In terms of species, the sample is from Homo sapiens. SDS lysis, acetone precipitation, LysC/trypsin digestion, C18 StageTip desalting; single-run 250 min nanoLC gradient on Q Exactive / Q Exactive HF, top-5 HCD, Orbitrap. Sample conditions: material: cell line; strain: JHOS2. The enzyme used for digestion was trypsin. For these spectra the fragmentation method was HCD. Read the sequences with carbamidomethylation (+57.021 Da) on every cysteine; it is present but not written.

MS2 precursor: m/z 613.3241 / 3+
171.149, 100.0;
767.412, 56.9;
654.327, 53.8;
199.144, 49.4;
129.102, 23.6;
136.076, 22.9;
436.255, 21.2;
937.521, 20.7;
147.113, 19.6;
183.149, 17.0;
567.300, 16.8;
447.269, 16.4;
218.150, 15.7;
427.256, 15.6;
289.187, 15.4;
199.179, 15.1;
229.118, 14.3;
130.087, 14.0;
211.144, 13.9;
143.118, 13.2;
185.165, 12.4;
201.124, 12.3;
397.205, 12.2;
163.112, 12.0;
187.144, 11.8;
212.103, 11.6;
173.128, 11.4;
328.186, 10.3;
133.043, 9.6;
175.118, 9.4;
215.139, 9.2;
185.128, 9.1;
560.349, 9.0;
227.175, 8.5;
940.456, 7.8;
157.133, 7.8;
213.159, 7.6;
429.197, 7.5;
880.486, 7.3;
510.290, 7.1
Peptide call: VVLDVGCGTGILSMFAAK
Match probability: 99%
Mods: only the fixed ones
Chemical formula: C81H136N20O24S2
Precursor mass error: +1.5 ppm
Bonds covered: 10 of 17
Protein match: Protein arginine N-methyltransferase 3 (PRMT3, O60678)
Peak identities: y1 +K at 147.113 | y2 +A at 218.150 | y3 +A at 289.187 | y4 +F at 436.255 | y5 +M at 567.300 | y6 +S at 654.327 | y7 +L at 767.412 | y9 +GI at 937.521 | b2 +VV at 199.144 | b4 +LD at 427.256 | y1-H2O at 129.102 | y1-NH3 at 130.087 | y2-NH3 at 201.124 | b10-H2O at 940.456 | a2 at 171.149 | internal VL-CO at 185.165 | internal IL-CO at 199.179 | internal VL at 213.159 | internal IL at 227.175 | internal LD at 229.118 | internal VLD at 328.186 | C(cam) immonium at 133.043